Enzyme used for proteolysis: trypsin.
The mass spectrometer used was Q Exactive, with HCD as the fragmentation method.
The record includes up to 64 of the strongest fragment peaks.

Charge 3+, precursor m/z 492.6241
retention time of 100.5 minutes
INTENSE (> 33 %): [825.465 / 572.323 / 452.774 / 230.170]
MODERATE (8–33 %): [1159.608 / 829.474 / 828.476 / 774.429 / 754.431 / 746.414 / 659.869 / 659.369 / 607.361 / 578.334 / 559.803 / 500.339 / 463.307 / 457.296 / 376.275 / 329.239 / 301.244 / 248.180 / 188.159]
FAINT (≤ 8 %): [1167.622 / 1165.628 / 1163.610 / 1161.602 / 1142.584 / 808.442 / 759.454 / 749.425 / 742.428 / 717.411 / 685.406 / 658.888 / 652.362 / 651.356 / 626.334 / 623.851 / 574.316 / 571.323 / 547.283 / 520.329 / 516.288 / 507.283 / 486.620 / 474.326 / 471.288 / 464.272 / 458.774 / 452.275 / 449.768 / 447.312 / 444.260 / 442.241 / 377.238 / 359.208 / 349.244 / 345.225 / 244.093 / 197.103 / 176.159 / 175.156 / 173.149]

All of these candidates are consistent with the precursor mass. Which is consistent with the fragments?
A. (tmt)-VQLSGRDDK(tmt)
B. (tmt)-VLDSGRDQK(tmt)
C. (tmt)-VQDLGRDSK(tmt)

Select C ((tmt)-VQDLGRDSK(tmt)). Per candidate, the matched b and y ions number 4 for A, 3 for B and 12 for C.

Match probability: 0.99
Marked peaks: tag ion (230.170), QD internal (244.093), a1 (301.244), b1 (329.239), y4-NH3(2+) (359.208), y1 (376.275), DLGR internal (442.241), y6-NH3(2+) (444.260), b6(2+) (449.768), y6(2+) (452.774), b2 (457.296), y2 (463.307), precursor-H2O(3+) (486.620), b7(2+) (507.283), b3 (572.323), y8(2+) (574.316), y3 (578.334), b4 (685.406), y4-NH3 (717.411), b5 (742.428), y5-NH3 (774.429)